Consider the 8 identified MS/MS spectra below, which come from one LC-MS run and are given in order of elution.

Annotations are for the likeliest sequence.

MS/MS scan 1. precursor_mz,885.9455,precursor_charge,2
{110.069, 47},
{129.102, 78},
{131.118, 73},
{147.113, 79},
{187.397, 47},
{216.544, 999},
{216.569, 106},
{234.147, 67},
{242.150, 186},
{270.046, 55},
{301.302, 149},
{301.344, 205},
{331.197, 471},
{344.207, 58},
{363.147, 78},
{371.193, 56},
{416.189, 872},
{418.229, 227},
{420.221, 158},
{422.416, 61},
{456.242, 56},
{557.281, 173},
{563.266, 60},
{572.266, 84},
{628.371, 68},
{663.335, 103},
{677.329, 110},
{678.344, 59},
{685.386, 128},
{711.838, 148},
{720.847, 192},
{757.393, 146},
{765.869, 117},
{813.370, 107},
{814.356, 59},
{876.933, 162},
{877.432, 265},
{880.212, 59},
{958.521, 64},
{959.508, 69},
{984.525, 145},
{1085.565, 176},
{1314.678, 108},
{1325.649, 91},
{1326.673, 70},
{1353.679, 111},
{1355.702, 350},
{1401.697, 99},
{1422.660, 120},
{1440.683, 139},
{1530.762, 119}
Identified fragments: Imm-H = 110.07; y1-H2O = 129.10; y1 = 147.11; y2 = 234.15; y3 = 331.20; b4 = 416.19; y4 = 418.23; b11-H2O++ = 563.27; b11++ = 572.27; y6 = 628.37; b13++ = 677.33; y13++ = 678.34; y7 = 685.39; b14-H2O++ = 711.84; b14++ = 720.85; b7 = 813.37; parent-H2O++ = 876.93; parent-NH3++ = 877.43; y10 = 958.52; y13 = 1355.70; b14-H2O = 1422.66; b14 = 1440.68
Likeliest peptide: GRSDPYHATTGPLSPSK
P(correct): 99%
Also possible: none

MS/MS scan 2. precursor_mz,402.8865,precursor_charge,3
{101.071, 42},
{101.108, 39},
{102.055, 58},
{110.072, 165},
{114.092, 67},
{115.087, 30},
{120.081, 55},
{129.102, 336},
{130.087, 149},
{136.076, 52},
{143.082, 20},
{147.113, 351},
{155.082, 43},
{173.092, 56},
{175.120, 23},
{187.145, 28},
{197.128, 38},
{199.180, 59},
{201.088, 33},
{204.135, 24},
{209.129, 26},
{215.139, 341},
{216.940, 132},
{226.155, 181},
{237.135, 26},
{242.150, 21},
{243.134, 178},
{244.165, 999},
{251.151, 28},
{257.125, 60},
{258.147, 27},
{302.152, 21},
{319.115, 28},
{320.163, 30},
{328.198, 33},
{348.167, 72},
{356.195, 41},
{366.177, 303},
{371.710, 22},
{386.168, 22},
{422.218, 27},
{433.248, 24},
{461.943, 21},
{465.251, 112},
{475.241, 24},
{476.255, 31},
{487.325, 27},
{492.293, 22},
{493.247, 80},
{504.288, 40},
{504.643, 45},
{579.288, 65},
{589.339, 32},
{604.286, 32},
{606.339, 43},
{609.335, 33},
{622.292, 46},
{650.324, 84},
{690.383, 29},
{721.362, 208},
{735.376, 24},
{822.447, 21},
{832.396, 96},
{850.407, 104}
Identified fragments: Imm-K = 101.11; Imm-E = 102.06; Imm-H = 110.07; internal AA-CO = 115.09; y1-H2O = 129.10; y1-NH3 = 130.09; internal AA = 143.08; y1 = 147.11; internal EA-CO = 173.09; internal EA = 201.09; a2 = 215.14; y2-H2O = 226.16; internal VH = 237.14; b2 = 243.13; y2 = 244.17; internal HI = 251.15; internal AAN = 257.13; internal AANV = 356.20; internal HID = 366.18; internal EAAN = 386.17; y5 = 609.34; b7 = 735.38; y7 = 822.45
Likeliest peptide: IEAANVHIDPK
P(correct): 99%
Also possible: none

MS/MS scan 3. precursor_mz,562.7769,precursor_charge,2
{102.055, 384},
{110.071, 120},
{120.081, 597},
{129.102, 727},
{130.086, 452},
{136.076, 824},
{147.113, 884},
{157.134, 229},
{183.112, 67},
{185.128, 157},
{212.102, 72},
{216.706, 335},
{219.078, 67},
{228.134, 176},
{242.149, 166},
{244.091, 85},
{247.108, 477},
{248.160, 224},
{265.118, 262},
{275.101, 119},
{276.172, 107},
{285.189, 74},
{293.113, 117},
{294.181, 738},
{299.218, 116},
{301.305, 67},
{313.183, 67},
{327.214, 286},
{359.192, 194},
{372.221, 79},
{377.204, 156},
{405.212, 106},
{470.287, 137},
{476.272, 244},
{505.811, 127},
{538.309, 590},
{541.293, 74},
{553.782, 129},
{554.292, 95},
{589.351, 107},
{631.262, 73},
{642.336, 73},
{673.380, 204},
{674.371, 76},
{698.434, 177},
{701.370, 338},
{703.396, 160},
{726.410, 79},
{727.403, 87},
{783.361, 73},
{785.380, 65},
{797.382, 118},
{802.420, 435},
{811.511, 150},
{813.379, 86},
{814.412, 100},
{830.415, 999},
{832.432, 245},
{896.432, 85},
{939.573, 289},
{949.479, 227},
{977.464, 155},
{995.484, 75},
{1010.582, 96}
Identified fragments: a1 = 102.06; y1-H2O = 129.10; y1-NH3 = 130.09; Imm-Y = 136.08; y1 = 147.11; y2 = 248.16; a2 = 265.12; b2-H2O = 275.10; b2 = 293.11; y3-H2O = 359.19; y3 = 377.20; y4 = 476.27; y5 = 589.35; b5-H2O = 631.26; y6 = 703.40; y7 = 832.43
Likeliest peptide: EYENLVETK
P(correct): 99%
Also possible: none
Apparently also in the isolation window: RGIPNYEFK/2 at m/z 562.30, with y2 = 294.18; b3 = 327.21; b5 = 538.31; b6 = 701.37; y6 = 797.38; b7 = 830.42

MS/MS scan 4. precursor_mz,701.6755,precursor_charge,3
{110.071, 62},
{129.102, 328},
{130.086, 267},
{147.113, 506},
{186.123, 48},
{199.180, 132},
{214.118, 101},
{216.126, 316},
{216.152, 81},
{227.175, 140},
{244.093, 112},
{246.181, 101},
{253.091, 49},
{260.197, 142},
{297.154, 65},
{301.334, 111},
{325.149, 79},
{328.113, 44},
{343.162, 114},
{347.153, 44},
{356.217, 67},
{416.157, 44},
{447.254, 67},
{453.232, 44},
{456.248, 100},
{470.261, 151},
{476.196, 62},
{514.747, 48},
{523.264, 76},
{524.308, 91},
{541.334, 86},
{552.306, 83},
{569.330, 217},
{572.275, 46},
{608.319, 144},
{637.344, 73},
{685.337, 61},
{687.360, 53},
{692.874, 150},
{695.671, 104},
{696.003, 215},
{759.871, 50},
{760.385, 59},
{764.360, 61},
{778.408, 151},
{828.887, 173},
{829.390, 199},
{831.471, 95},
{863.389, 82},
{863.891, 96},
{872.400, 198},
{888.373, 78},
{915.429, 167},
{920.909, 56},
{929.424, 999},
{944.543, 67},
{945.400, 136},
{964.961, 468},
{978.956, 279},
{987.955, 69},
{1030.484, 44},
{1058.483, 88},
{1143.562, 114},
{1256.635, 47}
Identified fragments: y1-H2O = 129.10; y1-NH3 = 130.09; y1 = 147.11; internal NV-CO = 186.12; internal NV = 214.12; y2 = 246.18; y4 = 447.25; y9-NH3++ = 514.75; y9++ = 523.26; y11++ = 608.32; parent-H2O+++ = 695.67; parent-NH3+++ = 696.00; y14++ = 759.87; b14++ = 764.36; b15++ = 828.89; b15++ isotope = 829.39; b16-H2O++ = 863.39; b16-NH3++ = 863.89; b16++ = 872.40; b8 = 888.37; b17-NH3++ = 920.91; b17++ = 929.42; b9 = 945.40; b18++ = 978.96; b10 = 1058.48
Likeliest peptide: [-17.0265]-QMSVRSSEGIPRSEESNVK
P(correct): 99%
Also possible: none

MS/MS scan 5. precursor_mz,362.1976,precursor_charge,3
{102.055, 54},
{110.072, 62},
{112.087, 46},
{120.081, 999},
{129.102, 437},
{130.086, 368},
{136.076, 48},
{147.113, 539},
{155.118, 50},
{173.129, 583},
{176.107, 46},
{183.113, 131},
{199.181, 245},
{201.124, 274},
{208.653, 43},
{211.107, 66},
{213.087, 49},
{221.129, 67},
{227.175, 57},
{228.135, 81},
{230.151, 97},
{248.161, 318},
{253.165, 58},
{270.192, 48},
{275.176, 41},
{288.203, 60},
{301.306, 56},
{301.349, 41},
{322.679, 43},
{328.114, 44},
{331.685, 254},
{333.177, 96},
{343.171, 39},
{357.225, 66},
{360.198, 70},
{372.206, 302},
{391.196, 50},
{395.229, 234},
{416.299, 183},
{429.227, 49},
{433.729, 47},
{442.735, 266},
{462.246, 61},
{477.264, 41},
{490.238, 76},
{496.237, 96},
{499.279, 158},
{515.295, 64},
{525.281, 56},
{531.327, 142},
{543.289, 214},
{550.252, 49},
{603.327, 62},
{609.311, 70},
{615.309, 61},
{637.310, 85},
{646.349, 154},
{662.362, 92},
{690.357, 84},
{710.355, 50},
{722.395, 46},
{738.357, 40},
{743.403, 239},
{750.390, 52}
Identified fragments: Imm-E = 102.06; Imm-R-NH3 = 112.09; Imm-F = 120.08; y1-H2O = 129.10; y1-NH3 = 130.09; y1 = 147.11; a2 = 173.13; b2-H2O = 183.11; b2 = 201.12; y2-H2O = 230.15; y2 = 248.16; internal LR = 270.19; internal REG = 343.17; b3 = 357.23; y3 = 395.23; y7-H2O++ = 433.73; y7++ = 442.74; internal REGF = 490.24; y8++ = 499.28; a5 = 515.30; b5-H2O = 525.28; b5 = 543.29; a6 = 662.36; b6 = 690.36; y6-H2O = 710.36
Likeliest peptide: SLREGFFTK
P(correct): 99%
Also possible: none
Apparently also in the isolation window: LLNPDDLRK/3 at m/z 361.88, with b2 = 227.18; y3 = 416.30; y4 = 531.33; y5 = 646.35; y6 = 743.40

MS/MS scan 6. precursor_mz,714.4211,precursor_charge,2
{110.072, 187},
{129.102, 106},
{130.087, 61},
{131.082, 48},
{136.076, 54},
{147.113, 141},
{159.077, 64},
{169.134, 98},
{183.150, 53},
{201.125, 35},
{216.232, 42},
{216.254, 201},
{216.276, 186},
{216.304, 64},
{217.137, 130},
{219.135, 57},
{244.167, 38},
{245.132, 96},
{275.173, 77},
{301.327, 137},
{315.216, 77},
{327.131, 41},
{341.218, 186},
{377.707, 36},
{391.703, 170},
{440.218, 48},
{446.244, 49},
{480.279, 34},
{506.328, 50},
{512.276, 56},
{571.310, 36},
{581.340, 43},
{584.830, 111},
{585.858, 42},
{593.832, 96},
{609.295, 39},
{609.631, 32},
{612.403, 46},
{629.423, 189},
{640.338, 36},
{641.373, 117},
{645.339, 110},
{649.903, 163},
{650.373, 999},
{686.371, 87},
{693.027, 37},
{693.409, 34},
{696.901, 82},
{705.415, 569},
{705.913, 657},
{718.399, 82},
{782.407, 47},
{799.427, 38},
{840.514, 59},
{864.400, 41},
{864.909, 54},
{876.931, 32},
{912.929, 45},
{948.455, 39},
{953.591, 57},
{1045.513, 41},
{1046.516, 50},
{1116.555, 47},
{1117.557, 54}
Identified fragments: y1-H2O = 129.10; y1-NH3 = 130.09; y1 = 147.11; a2 = 159.08; b4-H2O = 327.13; b5-H2O = 440.22; b6 = 571.31; b11++ = 584.83; y5-NH3 = 612.40; y5 = 629.42; b12++ = 641.37; y12++ = 649.90; parent-H2O++ = 705.42; parent-NH3++ = 705.91; b8 = 799.43; y7-NH3 = 840.51; y8-NH3 = 953.59
Likeliest peptide: EGASILLDGRRIK
P(correct): 99%
Also possible: none

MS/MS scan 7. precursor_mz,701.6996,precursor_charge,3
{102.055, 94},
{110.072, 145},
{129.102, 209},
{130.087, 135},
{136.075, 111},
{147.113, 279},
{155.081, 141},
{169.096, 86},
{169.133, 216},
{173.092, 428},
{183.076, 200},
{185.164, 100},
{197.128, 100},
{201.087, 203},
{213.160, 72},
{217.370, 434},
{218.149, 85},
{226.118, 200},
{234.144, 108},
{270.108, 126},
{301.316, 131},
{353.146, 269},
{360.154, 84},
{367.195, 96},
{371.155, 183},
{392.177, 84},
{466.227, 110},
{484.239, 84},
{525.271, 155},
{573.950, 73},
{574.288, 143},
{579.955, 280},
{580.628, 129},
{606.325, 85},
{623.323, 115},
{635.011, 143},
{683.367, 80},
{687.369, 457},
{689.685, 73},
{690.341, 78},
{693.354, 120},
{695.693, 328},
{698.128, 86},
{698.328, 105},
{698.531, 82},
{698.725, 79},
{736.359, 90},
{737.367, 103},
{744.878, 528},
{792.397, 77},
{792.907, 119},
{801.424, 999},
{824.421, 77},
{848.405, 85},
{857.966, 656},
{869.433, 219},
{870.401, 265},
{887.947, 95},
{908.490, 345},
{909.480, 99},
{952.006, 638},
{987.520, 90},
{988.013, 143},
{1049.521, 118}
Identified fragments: a1 = 102.06; y1-H2O = 129.10; y1-NH3 = 130.09; y1 = 147.11; internal PA = 169.10; a2 = 173.09; b2-H2O = 183.08; b2 = 201.09; internal PQ = 226.12; y2 = 234.14; b3-H2O = 270.11; b4-H2O = 371.16; b5-H2O = 484.24; y9++ = 525.27; y12++ = 687.37; parent-H2O+++ = 695.69; y13-NH3++ = 736.36; y13++ = 744.88; y14-NH3++ = 792.91; y14++ = 801.42; y7 = 824.42; y15++ = 857.97; b8-NH3 = 869.43; y16++ = 908.49; y17++ = 952.01; y18++ = 987.52; y18++ isotope = 988.01
Likeliest peptide: EASTLIDRPAPQFERASSK
P(correct): 99%
Also possible: none

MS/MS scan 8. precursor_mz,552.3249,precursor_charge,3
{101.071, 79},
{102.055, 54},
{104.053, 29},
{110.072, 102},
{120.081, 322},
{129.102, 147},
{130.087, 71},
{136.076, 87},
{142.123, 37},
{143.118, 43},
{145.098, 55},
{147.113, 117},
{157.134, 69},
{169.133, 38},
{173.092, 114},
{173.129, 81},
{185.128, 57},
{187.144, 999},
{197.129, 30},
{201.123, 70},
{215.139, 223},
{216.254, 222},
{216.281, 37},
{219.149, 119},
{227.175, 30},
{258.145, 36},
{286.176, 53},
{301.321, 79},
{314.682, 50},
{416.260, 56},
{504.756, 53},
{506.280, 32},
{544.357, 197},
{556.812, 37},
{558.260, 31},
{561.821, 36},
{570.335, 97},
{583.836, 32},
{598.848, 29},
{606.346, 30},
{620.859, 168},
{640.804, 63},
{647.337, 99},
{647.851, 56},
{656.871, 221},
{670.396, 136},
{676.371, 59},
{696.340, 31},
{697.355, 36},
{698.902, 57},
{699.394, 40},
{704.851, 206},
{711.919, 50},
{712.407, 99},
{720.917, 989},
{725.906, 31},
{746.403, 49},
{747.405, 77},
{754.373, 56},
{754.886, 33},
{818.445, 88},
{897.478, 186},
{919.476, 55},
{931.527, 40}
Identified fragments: Imm-Q = 101.07; y1-H2O = 129.10; y1-NH3 = 130.09; y1 = 147.11; internal TV-CO = 173.13; a2 = 187.14; b2-H2O = 197.13; internal TV = 201.12; b2 = 215.14; y2-NH3 = 258.15; y4 = 544.36; y9-NH3++ = 561.82; y9++ = 570.34; y10++ = 620.86; y11++ = 670.40; y12-NH3++ = 712.41; y12++ = 720.92
Likeliest peptide: TITVTPNRIDLRQK
P(correct): 90%
Also possible: none

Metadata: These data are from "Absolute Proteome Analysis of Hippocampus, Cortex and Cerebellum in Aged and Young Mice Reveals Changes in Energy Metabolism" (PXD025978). The sample is from Mus musculus. Sample details: strain: C57BL/10J; extract: SDS lysate, MED FASP LysC and trypsin digest. Protease: trypsin. Data were collected with HCD fragmentation on Q Exactive HF.